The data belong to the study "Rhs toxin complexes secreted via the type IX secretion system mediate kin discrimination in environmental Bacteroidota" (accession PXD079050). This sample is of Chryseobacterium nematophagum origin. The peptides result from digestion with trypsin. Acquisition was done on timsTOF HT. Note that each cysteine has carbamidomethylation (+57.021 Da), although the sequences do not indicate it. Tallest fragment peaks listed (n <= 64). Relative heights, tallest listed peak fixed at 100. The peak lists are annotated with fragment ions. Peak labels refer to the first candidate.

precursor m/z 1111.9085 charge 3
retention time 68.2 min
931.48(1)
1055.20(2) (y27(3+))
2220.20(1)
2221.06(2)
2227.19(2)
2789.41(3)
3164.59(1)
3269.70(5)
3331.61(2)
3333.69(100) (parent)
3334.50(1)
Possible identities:
* AVIM[Oxidation]EPIMKLEVVTPEEYMGDIVGDLNRR, 0.30
* AVIMEPIM[Oxidation]KLEVVTPEEYMGDIVGDLNRR, 0.15
* AVIMEPIMKLEVVTPEEYM[Oxidation]GDIVGDLNRR, 0.15
Positional isomers that this scan does not fully resolve.